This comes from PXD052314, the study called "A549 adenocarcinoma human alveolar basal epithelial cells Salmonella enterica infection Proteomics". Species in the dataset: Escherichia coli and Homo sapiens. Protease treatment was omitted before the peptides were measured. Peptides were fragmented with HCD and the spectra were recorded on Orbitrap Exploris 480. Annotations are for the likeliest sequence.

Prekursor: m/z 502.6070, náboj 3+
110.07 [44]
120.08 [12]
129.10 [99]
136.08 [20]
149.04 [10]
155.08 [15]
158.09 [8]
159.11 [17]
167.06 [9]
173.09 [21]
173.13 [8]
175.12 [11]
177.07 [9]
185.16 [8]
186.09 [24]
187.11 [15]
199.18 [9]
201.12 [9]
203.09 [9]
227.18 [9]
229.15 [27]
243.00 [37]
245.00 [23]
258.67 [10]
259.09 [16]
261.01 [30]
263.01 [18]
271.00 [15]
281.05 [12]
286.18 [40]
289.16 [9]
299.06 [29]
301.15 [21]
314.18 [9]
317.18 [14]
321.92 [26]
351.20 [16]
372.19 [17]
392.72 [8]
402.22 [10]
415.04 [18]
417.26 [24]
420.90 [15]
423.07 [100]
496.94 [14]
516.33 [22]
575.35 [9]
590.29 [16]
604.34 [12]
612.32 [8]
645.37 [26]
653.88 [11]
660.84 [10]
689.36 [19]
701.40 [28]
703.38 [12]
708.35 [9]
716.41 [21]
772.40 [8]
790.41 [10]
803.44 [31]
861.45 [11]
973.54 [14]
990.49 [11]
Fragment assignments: 175.12 (y1 +R), 289.16 (y2 +N), 417.26 (y3 +K), 516.33 (y4 +V), 258.67 (y4++), 645.37 (y5 +E), 716.41 (y6 +A), 803.44 (y7 +S), 402.22 (y7++), 973.54 (y9 +GL), 612.32 (y11++ +SY), 660.84 (y12++ +P), 689.36 (y13++ +G), 590.29 (b6), 703.38 (b7 +L), 790.41 (b8 +S), 861.45 (b9 +A), 990.49 (b10 +E), 158.09 (y1-NH3), 314.18 (y5-H2O++), 772.40 (b8-H2O), 136.08 (imm(Y))
ID: KGPSYGLSAEVKNR
Reliability: very high, 99%
Molecular formula: C65H108N20O21
Backbone bonds with an ion: 12 of 13
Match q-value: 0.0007
From protein: Calponin-2 (CNN2, Q99439)
Protein positions: 8-21
Organism: Homo sapiens
Stretches of unproven order: S4-Y5